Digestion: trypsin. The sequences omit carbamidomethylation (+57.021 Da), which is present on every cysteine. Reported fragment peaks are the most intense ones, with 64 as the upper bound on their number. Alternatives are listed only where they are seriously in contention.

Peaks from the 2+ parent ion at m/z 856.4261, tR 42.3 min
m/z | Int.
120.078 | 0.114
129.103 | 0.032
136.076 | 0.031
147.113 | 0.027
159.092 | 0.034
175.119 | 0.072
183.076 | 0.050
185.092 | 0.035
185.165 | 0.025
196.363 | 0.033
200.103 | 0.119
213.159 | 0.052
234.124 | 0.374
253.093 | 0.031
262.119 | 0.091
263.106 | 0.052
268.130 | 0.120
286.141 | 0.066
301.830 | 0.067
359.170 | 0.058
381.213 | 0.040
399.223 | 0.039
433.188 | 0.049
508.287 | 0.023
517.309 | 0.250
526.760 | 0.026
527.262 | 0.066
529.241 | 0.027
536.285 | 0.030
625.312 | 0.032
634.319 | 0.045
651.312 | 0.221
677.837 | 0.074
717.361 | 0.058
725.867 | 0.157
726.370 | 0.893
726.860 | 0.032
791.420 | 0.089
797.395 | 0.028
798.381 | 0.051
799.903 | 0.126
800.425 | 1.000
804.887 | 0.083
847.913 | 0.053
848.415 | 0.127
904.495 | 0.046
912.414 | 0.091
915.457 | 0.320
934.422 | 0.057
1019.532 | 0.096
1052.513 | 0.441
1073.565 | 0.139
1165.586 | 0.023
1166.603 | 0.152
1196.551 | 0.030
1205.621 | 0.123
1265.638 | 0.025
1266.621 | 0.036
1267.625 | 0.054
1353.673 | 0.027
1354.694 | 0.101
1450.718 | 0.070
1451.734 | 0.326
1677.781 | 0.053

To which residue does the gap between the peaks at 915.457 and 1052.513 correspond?
Gap: 137.056 | Match: histidine (H) | Residue mass: 137.059

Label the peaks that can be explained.
120.08  imm. F
175.12  y_1
185.09  internal-PS
234.12  a_2
253.09  internal-HD
262.12  b_2
268.13  internal-PST-H2O
286.14  internal-PST
359.17  b_3
399.22  internal-PSTL
517.31  y_4
526.76  y_9++
529.24  b_5-H2O
536.29  internal-PSTLH
625.31  y_11-NH3++
651.31  internal-PSTLHD
717.36  y_13-NH3++
725.87  y_13++
797.40  b_7
800.43  y_7
847.91  parent-NH3++
912.41  b_8
915.46  y_8
1052.51  y_9
1165.59  y_10
1353.67  y_12
1450.72  y_13

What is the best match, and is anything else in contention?
1. NFPSTLHDPADQLTR (prob. 0.99)

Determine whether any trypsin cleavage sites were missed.
None.